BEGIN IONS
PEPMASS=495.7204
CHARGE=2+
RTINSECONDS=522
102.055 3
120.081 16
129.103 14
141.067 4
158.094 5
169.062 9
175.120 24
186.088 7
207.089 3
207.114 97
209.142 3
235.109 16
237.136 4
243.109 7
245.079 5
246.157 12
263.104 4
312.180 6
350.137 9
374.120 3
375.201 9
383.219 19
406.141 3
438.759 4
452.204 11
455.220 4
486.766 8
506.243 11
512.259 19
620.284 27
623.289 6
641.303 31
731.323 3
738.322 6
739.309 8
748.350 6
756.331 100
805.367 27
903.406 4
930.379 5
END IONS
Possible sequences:
1. SFDEEAHR | 0.99
Formula: C41H59N13O16
Theoretical neutral mass: 989.4203 Da
Share of listed intensity explained: 70%
Cleavages seen: 7 of 7
Protein match: Nicotinamidase/pyrazinamidase (SAMN02745219_00961, A0A1M6DL03)
Position in protein: 155-162
Precursor neutral mass: 989.426 Da
Cleavage: one end was not made by the enzyme
Stretches of unproven order: none
Labelled peaks: 175.120 [y1] | 312.180 [y2] | 383.219 [y3] | 512.259 [y4] | 641.303 [y5] | 756.331 [y6] | 903.406 [y7] | 452.204 [y7^2] | 235.109 [b2] | 350.137 [b3] | 158.094 [y1-NH3] | 623.289 [y5-H2O] | 738.322 [y6-H2O] | 739.309 [y6-NH3] | 207.114 [a2] | 245.079 [DE internal] | 263.104 [FD internal] | 374.120 [DEE internal] | 102.055 [immonium E] | 120.081 [immonium F]

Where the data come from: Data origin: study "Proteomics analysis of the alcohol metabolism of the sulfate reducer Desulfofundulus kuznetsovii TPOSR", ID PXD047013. Species: Desulfofundulus sp. TPOSR. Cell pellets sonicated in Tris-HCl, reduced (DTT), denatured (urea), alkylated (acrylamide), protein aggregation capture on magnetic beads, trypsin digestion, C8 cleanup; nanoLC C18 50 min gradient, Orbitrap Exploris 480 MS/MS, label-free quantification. Experimental condition: strain: TPOSR (DSM 110707); genome: GCF_011393055.1; material: cells; treatment: methanol (20 mM) as electron donor; time: mid-exponential phase. Cleavage enzyme: trypsin. Which instrument and fragmentation? Orbitrap Exploris 480 and HCD.